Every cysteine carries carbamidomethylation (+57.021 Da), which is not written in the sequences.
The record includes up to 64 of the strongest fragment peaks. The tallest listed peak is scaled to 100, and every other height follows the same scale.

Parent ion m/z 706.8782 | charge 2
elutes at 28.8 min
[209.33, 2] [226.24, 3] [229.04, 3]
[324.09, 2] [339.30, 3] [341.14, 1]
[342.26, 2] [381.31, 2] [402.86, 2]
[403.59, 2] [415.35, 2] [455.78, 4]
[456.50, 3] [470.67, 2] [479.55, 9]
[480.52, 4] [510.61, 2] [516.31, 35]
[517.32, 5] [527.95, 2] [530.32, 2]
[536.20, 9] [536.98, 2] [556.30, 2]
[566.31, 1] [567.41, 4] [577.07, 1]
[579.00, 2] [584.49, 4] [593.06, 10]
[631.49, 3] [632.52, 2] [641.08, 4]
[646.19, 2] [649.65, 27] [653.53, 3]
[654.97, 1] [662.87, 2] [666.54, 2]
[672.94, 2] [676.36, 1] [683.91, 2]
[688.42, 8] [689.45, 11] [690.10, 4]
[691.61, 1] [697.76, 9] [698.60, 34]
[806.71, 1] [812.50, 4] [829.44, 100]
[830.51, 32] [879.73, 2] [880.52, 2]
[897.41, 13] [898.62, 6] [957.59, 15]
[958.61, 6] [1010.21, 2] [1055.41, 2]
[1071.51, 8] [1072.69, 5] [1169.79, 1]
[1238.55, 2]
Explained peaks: [(229.04, "b2"), (342.26, "b3"), (415.35, "y7++"), (456.50, "b4"), (479.55, "y8++"), (516.31, "y4"), (517.32, "y4 13C"), (536.20, "y9++"), (556.30, "a5"), (567.41, "b5-NH3"), (584.49, "b5"), (593.06, "y10++"), (631.49, "y5"), (649.65, "y11++"), (697.76, "prec-H2O++"), (812.50, "y7-NH3"), (829.44, "y7"), (830.51, "y7 13C"), (880.52, "b8-NH3"), (897.41, "b8"), (957.59, "y8"), (958.61, "y8 13C"), (1071.51, "y9"), (1072.69, "y9 13C")]
Peptide candidates:
- DLLNKPTDLNNR	99%
Mods: none | Theoretical neutral mass: 1411.7419 Da | Intensity explained: 70% | Observed mass: 1411.742 Da

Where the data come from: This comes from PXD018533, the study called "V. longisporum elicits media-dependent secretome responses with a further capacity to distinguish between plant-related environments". The analysed material came from Verticillium longisporum. Sample details: strain: Vl43; material: culture supernatant (exoproteome); medium: simulated xylem medium; time: 4 days in test medium after 4 days pre-culture. Protein digestion was performed with trypsin. The mass spectrometer used was LTQ Orbitrap Velos, with CID as the fragmentation method. The fragment scans are low resolution (about ±0.5 m/z).